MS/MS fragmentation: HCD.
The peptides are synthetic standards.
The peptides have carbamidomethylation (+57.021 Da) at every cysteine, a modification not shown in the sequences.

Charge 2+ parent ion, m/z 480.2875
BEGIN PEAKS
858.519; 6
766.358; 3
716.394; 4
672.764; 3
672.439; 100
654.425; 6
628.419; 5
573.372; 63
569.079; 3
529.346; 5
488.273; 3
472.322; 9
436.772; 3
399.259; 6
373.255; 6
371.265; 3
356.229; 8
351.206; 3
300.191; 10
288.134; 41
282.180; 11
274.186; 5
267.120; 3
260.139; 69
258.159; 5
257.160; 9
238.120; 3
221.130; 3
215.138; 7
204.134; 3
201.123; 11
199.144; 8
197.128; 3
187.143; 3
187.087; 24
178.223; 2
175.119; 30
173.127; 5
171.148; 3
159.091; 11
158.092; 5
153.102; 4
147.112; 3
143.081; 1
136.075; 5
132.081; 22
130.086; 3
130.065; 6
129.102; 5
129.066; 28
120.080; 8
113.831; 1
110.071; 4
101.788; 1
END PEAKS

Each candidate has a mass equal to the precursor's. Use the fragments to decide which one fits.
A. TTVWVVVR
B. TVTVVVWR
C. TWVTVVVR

Answer: C

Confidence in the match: 99%
Explained peaks: y1-NH3 (158.092), W immonium (159.091), internal VV-CO (171.148), internal VT-CO (173.127), y1 (175.119), internal VV (199.144), internal VT (201.123), y2-NH3 (257.160), a2 (260.139), y2 (274.186), internal VTV-H2O (282.180), b2 (288.134), internal VTV (300.191), y3-NH3 (356.229), y3 (373.255), internal VTVV (399.259), y4 (472.322), y5 (573.372), y6-H2O (654.425), y6 (672.439), y7 (858.519)